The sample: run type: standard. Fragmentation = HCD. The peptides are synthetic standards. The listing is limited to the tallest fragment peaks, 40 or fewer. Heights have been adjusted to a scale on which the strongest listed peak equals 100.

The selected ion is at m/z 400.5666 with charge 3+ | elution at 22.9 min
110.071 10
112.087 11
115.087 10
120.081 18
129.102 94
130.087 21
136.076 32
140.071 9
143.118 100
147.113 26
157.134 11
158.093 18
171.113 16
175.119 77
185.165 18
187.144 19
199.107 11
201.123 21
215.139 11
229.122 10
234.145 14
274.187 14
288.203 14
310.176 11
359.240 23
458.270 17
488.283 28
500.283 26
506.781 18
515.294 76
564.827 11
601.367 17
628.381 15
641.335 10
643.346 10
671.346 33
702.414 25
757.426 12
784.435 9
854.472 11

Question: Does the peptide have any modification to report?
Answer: No modification to report.

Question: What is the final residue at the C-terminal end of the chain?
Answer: Arginine (R)

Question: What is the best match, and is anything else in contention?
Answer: AVNGRTIELAR
Conf.: 0.99

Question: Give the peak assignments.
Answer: 143.12 -> a2+, 175.12 -> y1+, 515.29 -> y9++, 488.28 -> y4+, 500.28 -> int(RTIE), 702.41 -> y6+, 359.24 -> y3+, 187.14 -> int(TI-CO), 506.78 -> y9-NH3++, 158.09 -> y1-NH3+, 601.37 -> y5+, 458.27 -> y8++, 171.11 -> b2+, 215.14 -> int(TI), 112.09 -> imm R-NH3, 564.83 -> y10++

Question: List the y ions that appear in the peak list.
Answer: y1, y3, y4, y5, y6, y8, y9 and y10.

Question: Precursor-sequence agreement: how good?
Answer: With a calculated m/z of 400.5667, the error comes to -0.2 ppm.

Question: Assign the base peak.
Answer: The ion a2+ accounts for m/z 143.118: the first 2 residues (AV), charge 1+, minus CO.

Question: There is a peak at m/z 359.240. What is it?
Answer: The ion observed at m/z 359.240 is y3+. It represents the last 3 residues (LAR), charge 1+.